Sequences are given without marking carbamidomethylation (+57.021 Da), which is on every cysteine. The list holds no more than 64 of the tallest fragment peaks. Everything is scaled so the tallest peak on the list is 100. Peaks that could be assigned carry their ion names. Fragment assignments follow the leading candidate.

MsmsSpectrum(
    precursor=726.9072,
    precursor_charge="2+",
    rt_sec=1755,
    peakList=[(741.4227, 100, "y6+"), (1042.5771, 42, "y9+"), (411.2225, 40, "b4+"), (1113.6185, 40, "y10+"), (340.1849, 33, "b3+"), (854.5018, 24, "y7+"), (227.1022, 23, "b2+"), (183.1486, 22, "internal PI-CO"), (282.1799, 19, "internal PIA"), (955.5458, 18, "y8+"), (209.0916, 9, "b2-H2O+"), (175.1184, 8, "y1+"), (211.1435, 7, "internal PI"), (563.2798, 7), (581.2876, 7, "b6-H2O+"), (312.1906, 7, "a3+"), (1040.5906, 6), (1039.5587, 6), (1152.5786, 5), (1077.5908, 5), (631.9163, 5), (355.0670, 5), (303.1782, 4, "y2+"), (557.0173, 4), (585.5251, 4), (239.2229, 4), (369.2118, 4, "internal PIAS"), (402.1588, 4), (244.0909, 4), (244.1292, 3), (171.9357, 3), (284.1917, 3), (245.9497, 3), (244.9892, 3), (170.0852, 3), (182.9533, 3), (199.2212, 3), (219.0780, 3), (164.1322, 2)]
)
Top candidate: [+42.0106]-SPIASTLPELVQR
Conf.: 99%
Modifications: acetylation on the N-terminus; Chemical formula: C64H109N17O21; Theoretical neutral mass: 1451.7984 Da; Precursor mass error: +1.0 ppm; Matched intensity: 82%; Cleavages seen: 8 of 12; Residues whose order the peaks leave open: S1-P2, P8-V11

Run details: The sample was taken from Homo sapiens. Experimental condition: run type: fraction series; strain: Jurkat; material: cell lysate; extract: ubiquitinated peptides (COFRADIC enrichment); method: Q Exactive. Dissociation method: HCD.